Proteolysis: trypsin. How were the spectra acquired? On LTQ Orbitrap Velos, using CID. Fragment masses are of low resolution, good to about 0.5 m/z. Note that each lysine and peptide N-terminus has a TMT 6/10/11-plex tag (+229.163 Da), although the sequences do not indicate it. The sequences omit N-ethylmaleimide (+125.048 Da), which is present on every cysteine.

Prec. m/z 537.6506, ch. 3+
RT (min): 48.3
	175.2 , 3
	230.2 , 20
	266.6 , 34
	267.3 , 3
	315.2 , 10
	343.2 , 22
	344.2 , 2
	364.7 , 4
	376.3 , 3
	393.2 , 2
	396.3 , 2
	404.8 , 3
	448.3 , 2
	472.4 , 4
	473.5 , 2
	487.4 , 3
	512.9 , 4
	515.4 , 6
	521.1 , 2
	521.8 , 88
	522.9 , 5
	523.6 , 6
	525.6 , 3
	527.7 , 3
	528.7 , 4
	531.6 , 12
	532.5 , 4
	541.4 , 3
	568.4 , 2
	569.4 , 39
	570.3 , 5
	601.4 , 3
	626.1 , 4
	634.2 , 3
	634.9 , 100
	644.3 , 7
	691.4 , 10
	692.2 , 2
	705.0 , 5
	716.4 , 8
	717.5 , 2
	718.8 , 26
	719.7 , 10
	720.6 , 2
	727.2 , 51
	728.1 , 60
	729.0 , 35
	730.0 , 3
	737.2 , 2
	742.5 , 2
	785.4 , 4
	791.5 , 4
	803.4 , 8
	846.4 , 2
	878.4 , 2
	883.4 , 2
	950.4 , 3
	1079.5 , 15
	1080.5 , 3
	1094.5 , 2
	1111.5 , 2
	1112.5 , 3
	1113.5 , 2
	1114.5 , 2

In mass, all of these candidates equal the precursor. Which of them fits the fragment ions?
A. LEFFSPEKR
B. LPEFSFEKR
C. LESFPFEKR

B = LPEFSFEKR. Matched b and y ions per candidate: 10 for A, 14 for B and 12 for C.

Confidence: very strong
Labelled peaks: 175.2 y(1), 266.6 y(2)(2+), 404.8 y(4)(2+), 448.3 y(5)(2+), 521.8 y(6)(2+), 634.9 y(8)(2+), 343.2 b(1), 569.4 b(3), 716.4 b(4), 803.4 b(5), 950.4 b(6), 1079.5 b(7), 718.8 b(8)(2+), 785.4 b(5)-18, 393.2 b(5)-18(2+), 315.2 a(1), 541.4 a(3), 570.3 b(3) M+1, 717.5 b(4) M+1, 1080.5 b(7) M+1